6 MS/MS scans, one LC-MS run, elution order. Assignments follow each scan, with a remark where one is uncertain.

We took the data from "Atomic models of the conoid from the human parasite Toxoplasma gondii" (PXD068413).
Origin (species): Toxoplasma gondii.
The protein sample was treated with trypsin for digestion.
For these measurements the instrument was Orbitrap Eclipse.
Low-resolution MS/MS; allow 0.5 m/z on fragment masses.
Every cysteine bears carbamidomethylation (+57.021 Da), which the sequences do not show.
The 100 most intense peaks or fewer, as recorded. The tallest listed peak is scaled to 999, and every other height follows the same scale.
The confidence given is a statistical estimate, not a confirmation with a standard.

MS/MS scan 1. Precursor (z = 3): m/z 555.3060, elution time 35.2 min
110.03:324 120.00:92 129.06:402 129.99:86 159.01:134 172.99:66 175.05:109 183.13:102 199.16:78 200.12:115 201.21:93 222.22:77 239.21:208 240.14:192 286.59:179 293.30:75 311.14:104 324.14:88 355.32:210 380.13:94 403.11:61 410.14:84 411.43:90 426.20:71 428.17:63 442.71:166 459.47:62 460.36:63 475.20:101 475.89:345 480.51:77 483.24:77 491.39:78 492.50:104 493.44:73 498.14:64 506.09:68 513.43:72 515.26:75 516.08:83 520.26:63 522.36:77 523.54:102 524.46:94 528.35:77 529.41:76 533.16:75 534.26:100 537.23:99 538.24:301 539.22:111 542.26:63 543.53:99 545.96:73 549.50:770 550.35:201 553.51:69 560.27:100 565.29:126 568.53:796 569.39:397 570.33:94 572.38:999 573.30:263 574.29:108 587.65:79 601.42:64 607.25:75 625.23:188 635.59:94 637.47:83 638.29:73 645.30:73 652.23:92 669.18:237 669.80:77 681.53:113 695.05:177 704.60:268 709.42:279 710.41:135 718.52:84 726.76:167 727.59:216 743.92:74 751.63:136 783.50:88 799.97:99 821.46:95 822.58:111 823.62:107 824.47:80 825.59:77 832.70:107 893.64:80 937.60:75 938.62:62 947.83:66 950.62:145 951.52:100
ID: QKASLWGALHPATQR
Confidence: 0.99
Mods: none; Precursor error: +0.4 ppm; Intensity explained: 45%; Cleavages seen: 11 of 14; Protein's organism: Toxoplasma gondii; Neutral mass: 1662.896 Da
What each peak is: 110.03: H immonium | 129.06: b2++ | 159.01: W immonium | 175.05: y1 | 239.21: b2-H2O | 475.20: y4 | 475.89: y9++ | 528.35: b5 | 538.24: b10-H2O++ or b10-NH3++ | 549.50: precursor-H2O+++ | 568.53: y10++ | 572.38: y5 | 573.30: y5 13C | 669.18: y12++ | 681.53: b13++ | 704.60: y13++ | 709.42: y6 | 710.41: y6 13C | 822.58: y7 | 893.64: y8 | 937.60: b9-H2O | 950.62: y9 | 951.52: y9 13C

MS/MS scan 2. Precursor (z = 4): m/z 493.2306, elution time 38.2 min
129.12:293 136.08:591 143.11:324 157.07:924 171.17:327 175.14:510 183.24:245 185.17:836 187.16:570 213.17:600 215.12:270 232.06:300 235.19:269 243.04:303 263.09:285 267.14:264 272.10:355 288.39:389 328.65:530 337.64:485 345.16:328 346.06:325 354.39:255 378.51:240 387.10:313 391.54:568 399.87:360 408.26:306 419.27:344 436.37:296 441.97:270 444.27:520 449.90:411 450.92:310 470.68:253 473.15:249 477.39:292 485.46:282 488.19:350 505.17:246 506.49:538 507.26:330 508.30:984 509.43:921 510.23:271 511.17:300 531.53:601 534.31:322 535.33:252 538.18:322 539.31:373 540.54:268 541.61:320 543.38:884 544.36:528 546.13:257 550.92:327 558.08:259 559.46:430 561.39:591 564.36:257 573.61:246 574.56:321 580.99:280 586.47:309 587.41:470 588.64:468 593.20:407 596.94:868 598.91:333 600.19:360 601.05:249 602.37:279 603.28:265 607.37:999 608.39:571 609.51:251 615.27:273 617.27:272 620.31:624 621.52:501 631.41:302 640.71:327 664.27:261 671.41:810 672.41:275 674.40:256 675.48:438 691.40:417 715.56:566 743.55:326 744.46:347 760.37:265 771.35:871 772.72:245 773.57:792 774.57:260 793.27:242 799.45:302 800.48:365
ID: YRDANASMYVQHDIMR
Confidence: 0.99
Mods: none; Precursor error: -0.1 ppm; Intensity explained: 17%; Cleavages seen: 9 of 15; Protein's organism: Toxoplasma gondii; Neutral mass: 1968.893 Da
What each peak is: 136.08: Y immonium | 175.14: y1 | 419.27: y3 | 531.53: y8++ | 534.31: y4 | 586.47: b10++ | 596.94: y9++ | 602.37: b5-H2O | 620.31: b5 | 671.41: y5 | 672.41: y5 13C | 674.40: b6-NH3 | 691.40: b6 | 760.37: b7-H2O | 799.45: y6

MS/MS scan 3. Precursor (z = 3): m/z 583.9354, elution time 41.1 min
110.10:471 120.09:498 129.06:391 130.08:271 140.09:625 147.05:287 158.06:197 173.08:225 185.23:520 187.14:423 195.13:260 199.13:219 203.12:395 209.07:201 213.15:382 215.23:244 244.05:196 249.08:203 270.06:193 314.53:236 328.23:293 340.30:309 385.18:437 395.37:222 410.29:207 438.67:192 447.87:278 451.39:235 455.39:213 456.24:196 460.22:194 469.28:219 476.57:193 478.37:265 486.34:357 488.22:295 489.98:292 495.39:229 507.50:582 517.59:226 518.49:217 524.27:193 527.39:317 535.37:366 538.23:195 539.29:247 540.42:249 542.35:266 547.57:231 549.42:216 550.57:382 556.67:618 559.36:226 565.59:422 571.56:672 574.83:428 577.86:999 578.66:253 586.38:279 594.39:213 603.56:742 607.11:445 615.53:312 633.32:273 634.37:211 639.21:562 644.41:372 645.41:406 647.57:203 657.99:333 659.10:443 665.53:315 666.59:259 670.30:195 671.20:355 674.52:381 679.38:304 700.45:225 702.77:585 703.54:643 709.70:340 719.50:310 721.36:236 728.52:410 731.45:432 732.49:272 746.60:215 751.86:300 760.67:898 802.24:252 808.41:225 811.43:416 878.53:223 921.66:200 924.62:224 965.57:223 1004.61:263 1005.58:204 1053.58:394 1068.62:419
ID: not identified
Neutral mass: 1748.784 Da

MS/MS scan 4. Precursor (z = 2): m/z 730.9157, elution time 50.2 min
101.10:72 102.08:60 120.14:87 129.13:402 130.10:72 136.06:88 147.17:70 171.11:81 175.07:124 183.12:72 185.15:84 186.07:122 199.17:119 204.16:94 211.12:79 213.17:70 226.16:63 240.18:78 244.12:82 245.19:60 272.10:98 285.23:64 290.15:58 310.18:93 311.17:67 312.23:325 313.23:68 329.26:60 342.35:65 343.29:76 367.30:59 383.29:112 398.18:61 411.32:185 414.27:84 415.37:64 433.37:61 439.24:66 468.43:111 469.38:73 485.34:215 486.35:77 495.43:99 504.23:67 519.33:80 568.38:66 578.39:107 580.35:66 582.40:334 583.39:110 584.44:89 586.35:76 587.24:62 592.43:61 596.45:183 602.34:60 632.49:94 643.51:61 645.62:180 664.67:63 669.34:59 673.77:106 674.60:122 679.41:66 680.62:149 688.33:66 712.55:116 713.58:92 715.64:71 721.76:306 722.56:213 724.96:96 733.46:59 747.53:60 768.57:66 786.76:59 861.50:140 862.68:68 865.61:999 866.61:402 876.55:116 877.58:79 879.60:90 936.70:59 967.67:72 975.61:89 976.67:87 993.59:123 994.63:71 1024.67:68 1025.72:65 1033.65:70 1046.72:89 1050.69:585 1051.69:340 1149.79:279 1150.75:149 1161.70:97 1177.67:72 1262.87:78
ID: unknown
Neutral mass: 1459.817 Da

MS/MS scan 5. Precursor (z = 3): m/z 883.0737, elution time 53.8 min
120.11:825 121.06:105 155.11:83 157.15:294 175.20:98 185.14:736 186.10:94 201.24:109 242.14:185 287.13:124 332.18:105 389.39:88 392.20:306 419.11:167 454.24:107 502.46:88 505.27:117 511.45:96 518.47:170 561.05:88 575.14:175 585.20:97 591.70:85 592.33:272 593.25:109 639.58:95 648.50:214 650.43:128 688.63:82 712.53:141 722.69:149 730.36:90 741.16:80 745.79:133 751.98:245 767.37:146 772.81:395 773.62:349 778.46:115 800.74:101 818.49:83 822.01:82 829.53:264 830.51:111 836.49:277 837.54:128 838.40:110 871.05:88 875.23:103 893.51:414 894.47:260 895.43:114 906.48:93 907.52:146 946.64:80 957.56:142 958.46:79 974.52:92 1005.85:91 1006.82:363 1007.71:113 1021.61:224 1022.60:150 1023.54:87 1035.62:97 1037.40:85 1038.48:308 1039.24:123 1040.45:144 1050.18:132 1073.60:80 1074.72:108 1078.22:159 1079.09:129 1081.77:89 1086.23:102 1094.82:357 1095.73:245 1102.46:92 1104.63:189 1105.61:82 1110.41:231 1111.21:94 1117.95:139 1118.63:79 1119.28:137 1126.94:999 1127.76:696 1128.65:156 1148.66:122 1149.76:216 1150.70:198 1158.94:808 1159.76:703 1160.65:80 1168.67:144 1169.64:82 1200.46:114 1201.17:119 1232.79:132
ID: IAFPGSPSSHQQELM(+15.99)QGPM(+15.99)SIGCR
Confidence: 0.99
Mods: oxidation on M15 and oxidation on M19; Precursor error: +0.1 ppm; Intensity explained: 32%; Cleavages seen: 11 of 23; Protein's organism: Toxoplasma gondii; Neutral mass: 2646.199 Da
What each peak is: 120.11: F immonium | 157.15: a2 or y1-H2O | 175.20: y1 | 185.14: b2 | 332.18: b3 | 392.20: y3 | 505.27: y4 | 511.45: y9++ | 592.33: y5 | 593.25: y5 13C | 772.81: y21+++ | 836.49: y7 | 837.54: y7 13C | 893.51: y8 | 894.47: y8 13C | 906.48: b17++ | 1021.61: y9 | 1022.60: y9 13C | 1081.77: y19++ | 1158.94: y21++ | 1168.67: y10 | 1169.64: y10 13C

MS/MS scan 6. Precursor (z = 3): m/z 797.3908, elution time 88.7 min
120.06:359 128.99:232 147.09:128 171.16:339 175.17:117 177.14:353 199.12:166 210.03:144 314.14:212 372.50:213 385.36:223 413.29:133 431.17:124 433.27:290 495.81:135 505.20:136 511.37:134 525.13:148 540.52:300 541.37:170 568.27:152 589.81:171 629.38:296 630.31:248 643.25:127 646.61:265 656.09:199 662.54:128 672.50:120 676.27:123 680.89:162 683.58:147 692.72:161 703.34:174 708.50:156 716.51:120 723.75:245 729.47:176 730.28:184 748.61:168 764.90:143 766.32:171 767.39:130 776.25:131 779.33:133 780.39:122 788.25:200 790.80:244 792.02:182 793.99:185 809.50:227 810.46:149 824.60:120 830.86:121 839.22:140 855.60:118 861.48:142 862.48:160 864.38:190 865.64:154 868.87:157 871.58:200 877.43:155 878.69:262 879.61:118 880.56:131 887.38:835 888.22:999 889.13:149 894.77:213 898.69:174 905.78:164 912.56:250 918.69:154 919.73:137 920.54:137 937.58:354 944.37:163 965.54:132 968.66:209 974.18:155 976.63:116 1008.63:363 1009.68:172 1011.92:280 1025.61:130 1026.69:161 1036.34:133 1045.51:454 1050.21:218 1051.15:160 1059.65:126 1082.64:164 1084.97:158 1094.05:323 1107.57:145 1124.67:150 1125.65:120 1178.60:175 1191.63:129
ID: GFPTDVPPHTYAVAQTAMDMLK
Confidence: 0.99
Mods: none; Precursor error: +2.5 ppm; Intensity explained: 22%; Cleavages seen: 11 of 21; Protein's organism: Toxoplasma gondii; Neutral mass: 2389.151 Da
What each peak is: 120.06: F immonium | 147.09: y1 | 177.14: a2 | 589.81: y11++ | 708.50: y6 | 809.50: y7 | 810.46: y7 13C | 839.22: y15++ | 877.43: b17++ | 887.38: y16++ | 937.58: y8 | 1008.63: y9 | 1009.68: y9 13C | 1045.51: y19++ | 1107.57: y10 | 1178.60: y11